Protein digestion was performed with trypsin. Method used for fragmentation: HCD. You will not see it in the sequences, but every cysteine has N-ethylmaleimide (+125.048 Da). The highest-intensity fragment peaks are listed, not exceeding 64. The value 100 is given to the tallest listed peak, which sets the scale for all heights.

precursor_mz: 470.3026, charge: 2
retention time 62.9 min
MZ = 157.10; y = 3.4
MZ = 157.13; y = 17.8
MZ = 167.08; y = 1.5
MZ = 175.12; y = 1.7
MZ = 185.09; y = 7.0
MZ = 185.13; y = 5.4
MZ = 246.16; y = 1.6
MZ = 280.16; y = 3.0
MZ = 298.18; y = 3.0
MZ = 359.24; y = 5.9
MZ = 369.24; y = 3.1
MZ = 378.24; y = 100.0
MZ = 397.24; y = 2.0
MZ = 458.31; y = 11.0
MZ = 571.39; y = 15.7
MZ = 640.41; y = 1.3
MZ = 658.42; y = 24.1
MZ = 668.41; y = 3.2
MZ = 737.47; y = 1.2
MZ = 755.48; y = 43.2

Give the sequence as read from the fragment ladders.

The neutral mass of the precursor (m/z 470.3026, 2+) is 938.591 Da.

Beginning at water plus a proton (19.018), read the y ions from the C-terminus:
y1 175.12: +156.10 = R
y2 246.16: +71.04 = A
y3 359.24: +113.08 = L/I
y4 458.31: +99.07 = V
y5 571.39: +113.08 = L/I
y6 658.42: +87.03 = S
y7 755.48: +97.06 = P
From the final y ion to the full peptide (MH+): 184.12 = a gap consistent with A + L/I

That gives [gap 184.12]PSLVLAR; these steps do not settle the rest. L stands for leucine or isoleucine, which have the same mass.

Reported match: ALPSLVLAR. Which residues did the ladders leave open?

- AL: calculated 184.121, observed 184.12
The peptide's calculated mass is 938.591 Da.

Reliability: confident, 99%
Peak labels: 157.10 internal-PS-CO, 157.13 a2+, 167.08 internal-PS-H2O, 175.12 y1+, 185.09 internal-PS, 185.13 b2+, 246.16 y2+, 280.16 internal-LPS-H2O, 298.18 internal-LPS, 359.24 y3+, 369.24 y7-H2O++, 378.24 y7++, 397.24 internal-PSLV, 458.31 y4+, 571.39 y5+, 640.41 y6-H2O+, 658.42 y6+, 737.47 y7-H2O+, 755.48 y7+